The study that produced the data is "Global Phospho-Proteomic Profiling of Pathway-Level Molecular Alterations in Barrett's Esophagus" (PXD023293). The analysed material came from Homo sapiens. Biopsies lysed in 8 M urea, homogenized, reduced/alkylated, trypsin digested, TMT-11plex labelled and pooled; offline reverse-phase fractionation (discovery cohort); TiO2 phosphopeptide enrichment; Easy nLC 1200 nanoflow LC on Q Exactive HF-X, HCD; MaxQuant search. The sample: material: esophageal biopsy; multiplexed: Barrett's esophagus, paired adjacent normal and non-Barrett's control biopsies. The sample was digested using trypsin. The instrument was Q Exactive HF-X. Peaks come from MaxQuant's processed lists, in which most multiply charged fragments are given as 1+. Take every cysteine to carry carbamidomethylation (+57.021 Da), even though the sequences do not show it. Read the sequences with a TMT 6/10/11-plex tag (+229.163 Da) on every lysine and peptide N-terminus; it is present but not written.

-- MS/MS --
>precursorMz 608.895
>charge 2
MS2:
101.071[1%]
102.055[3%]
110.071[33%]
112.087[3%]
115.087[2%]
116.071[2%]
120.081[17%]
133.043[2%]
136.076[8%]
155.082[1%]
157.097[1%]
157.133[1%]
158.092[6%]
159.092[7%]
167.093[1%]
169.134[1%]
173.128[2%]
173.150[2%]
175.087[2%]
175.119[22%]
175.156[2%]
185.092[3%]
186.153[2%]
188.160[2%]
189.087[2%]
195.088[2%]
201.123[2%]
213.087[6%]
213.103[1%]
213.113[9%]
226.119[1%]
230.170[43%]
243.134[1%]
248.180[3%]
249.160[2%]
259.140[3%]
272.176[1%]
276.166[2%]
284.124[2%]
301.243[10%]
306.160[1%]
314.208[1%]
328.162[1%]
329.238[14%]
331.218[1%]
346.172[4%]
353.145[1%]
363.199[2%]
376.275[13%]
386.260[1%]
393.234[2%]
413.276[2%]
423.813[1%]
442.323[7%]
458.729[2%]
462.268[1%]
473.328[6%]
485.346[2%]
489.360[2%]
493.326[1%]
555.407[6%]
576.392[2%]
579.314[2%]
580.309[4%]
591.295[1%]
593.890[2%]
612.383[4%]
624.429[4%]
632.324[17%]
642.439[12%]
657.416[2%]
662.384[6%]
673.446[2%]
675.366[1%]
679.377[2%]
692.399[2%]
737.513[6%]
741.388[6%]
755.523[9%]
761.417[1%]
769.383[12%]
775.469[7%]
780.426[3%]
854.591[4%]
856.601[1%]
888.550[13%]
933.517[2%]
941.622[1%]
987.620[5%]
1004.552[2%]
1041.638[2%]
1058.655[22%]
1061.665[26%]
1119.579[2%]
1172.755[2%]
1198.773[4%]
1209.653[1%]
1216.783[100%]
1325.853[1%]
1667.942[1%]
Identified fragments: 112.087 (imm. R-NH3), 158.092 (y1-NH3), 175.119 (y1), 230.170 (cleaved tag), 259.140 (y2-NH3), 276.166 (y2), 301.243 (a1), 314.208 (internal-ILS), 329.238 (b1), 346.172 (y3-NH3), 363.199 (y3), 413.276 (internal-LSLV), 442.323 (b2), 462.268 (y4), 555.407 (b3), 624.429 (b4-H2O), 642.439 (b4), 662.384 (y6), 737.513 (b5-H2O), 755.523 (b5), 775.469 (y7), 854.591 (b6), 888.550 (y8), 941.622 (b7), 1216.783 (precursor)
Top candidate: VILSLVSTR
Assignment confidence: 99%
Mods: only the fixed ones | Explained intensity: 49% | Backbone bonds with an ion: 8 of 8 | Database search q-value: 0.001 | Protein's organism: Homo sapiens | Precursor neutral mass: 1215.775 Da | Order not fixed by the main ion series: none